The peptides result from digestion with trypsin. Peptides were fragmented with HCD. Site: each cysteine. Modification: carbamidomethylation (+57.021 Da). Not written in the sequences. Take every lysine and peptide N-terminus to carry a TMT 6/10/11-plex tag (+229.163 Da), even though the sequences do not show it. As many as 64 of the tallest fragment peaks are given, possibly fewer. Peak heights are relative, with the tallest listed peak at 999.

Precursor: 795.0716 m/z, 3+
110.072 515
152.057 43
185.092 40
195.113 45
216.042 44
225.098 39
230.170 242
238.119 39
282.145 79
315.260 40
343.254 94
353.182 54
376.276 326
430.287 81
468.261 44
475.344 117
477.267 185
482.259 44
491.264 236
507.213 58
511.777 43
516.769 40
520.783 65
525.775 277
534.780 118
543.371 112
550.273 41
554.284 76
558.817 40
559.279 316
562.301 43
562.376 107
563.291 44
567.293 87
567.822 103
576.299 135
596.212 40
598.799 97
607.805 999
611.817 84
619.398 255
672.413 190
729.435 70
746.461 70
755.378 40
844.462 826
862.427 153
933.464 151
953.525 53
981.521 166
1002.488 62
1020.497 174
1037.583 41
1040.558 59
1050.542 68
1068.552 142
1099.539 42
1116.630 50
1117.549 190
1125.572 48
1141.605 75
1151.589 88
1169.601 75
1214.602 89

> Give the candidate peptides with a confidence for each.
LSLEGDHSTPPSAY(ph)GSVK
Assignment confidence: firm, 99%
Other contenders: none close

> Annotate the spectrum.
imm. H at 110.072; int(PS) at 185.092; int(PP) at 195.113; imm. Y(ph) at 216.042; int(HS) at 225.098; tag ion at 230.170; int(PPS) at 282.145; a1 at 315.260; b1 at 343.254; int(PPSA) at 353.182; y1 at 376.276; b2 at 430.287; y2 at 475.344; b7-H2O++ at 482.259; b7++ at 491.264; b8-H2O++ at 525.775; b8++ at 534.780; b3 at 543.371; y8-H2O++ at 550.273; y8++ at 559.279; y3 at 562.376; b9-H2O++ at 576.299; int(PPSAY(ph)) at 596.212; y9-H2O++ at 598.799; y9++ at 607.805; y4 at 619.398; b4 at 672.413; b5 at 729.435; b6 at 844.462; y5 at 862.427; y6 at 933.464; a7 at 953.525; b7 at 981.521; y7-H2O at 1002.488; y7 at 1020.497; a8 at 1040.558; b8-H2O at 1050.542; b8 at 1068.552; y8-H2O at 1099.539; y8 at 1117.549; a9 at 1141.605; b9-H2O at 1151.589; b9 at 1169.601; y9 at 1214.602

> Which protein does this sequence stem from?
Annexin A2 (ANXA2, P07355), residues 11 to 28 (other genes whose proteins hold it: 1).

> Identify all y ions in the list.
y1, y2, y3, y4, y5, y6, y7, y8 and y9.

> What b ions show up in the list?
b1, b2, b3, b4, b5, b6, b7, b8 and b9.

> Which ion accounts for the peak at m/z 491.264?
m/z: 491.264 | Ion: b7++ | Description: the first 7 residues (LSLEGDH), charge 2+